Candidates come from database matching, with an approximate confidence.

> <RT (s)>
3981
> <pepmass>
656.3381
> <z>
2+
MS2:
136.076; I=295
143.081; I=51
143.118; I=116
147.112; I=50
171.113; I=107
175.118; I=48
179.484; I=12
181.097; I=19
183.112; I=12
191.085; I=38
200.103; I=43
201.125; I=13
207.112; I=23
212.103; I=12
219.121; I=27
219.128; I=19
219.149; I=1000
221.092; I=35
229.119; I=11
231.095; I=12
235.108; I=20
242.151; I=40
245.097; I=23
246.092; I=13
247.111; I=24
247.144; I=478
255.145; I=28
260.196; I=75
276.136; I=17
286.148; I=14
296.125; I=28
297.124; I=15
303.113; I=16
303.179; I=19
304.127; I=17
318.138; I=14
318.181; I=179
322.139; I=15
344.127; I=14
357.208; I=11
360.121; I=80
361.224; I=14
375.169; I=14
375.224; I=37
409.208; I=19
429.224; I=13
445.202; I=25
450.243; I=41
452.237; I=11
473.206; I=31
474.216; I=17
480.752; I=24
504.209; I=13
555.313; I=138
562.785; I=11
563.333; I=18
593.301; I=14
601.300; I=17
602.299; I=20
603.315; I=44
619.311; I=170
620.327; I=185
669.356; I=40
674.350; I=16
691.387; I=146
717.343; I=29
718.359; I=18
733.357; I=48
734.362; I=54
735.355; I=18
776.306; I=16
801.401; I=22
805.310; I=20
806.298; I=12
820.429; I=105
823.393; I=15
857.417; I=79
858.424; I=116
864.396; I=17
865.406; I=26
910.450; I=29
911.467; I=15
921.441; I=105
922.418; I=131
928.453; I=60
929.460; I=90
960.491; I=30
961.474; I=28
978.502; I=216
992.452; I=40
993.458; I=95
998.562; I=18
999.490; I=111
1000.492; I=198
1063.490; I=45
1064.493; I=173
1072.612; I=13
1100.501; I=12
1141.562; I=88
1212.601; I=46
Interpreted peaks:
175.118 y1 +R
303.179 y2 +Q
450.243 y3 +F
563.333 y4 +L
691.387 y6 +AG
820.429 y7 +E
978.502 y9 +GT
1141.562 y10 +Y
1212.601 y11 +A
171.113 b2 +VA
286.148 y2-NH3
452.237 y8-H2O 2+
960.491 y9-H2O
961.474 y9-NH3
480.752 y9-H2O 2+
143.118 a2
242.151 AGL internal
304.127 YGT-H2O internal
322.139 YGT internal
136.076 imm. Y
Ranking:
1. VAYGTEAGLFQR (confident, 99%)
Modifications: none
Theoretical neutral mass: 1310.6619 Da
Precursor mass error: -0.2 ppm
Intensity explained: 23%
Bonds covered: 9 of 11
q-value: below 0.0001
Protein: Acetylornithine deacetylase (argE1, Q1LLZ1)
Taxon: Cupriavidus metallidurans
Order taken from the database: G4-T5, A7-G8
Further peaks fit a co-eluting peptide: FVAAGMNPM(ox)DLK, charge 2, m/z 655.32; its peaks: y1 147.112, b2 247.144, y2 260.196, b3 318.181, y3 375.224, y5 619.311, y6 733.357, y7 864.396, y9 992.452, y10 1063.490

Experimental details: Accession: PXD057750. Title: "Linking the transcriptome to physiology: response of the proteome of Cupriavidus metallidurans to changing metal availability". In terms of species, the sample is from Cupriavidus metallidurans CH34. Experimental condition: medium: Tris-buffered mineral salt medium with sodium gluconate. Proteins were digested with trypsin. For these measurements the instrument was Orbitrap Exploris 480 and fragmentation was done by HCD.